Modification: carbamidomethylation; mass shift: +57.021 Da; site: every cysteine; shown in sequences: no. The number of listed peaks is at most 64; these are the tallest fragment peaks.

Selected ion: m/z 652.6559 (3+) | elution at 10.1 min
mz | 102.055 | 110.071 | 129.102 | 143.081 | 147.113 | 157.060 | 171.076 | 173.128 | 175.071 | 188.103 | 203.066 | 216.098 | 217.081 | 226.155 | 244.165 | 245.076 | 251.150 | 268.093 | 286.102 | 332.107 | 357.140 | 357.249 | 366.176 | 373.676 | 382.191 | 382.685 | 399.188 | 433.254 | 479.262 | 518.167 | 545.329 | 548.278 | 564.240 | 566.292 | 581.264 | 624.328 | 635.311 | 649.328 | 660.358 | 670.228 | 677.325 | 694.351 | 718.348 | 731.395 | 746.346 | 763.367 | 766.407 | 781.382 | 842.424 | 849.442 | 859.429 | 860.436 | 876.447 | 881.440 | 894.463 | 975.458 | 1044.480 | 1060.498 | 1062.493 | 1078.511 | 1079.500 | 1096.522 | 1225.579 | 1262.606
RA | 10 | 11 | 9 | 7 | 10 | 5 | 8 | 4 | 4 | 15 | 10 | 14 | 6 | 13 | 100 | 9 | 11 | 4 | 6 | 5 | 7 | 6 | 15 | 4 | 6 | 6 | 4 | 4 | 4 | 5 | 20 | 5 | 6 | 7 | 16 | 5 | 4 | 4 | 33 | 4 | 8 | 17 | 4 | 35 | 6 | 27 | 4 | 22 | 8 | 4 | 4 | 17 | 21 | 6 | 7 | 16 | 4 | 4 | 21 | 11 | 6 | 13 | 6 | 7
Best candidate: NTDIHLSISDEADSTIPK
Probability: 99%
Modifications: none | Mass error: -1.3 ppm | Intensity explained: 83% | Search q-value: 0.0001 | Measured neutral mass: 1954.946 Da | Stretches of unproven order: N1-T2, D3-H5, S14-T15
Peaks accounted for: {"y1": 147.113, "y2": 244.165, "y3": 357.249, "y5": 545.329, "y6": 660.358, "y7": 731.395, "y8": 860.436, "y9": 975.458, "y10": 1062.493, "y12": 1262.606, "b2": 216.098, "b5": 581.264, "b6": 694.351, "b7": 781.382, "b8": 894.463, "b10": 1096.522, "b11": 1225.579, "y1-H2O": 129.102, "y2-H2O": 226.155, "y8-H2O": 842.424, "y10-H2O": 1044.480, "b5-NH3": 564.240, "b6-NH3": 677.325, "b7-H2O": 763.367, "b7-H2O(2+)": 382.191, "b7-NH3(2+)": 382.685, "b8-H2O": 876.447, "b10-H2O": 1078.511, "b10-NH3": 1079.500, "a2": 188.103, "int. SD-CO": 175.071, "int. SD": 203.066, "int. TD": 217.081, "int. DE": 245.076, "int. IH": 251.150, "int. SDE": 332.107, "int. DIH": 366.176, "int. DIHL": 479.262, "immonium E": 102.055, "immonium H": 110.071}

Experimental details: Sample conditions: material: cells. Proteolysis was carried out with trypsin. The instrument was Orbitrap Fusion Lumos.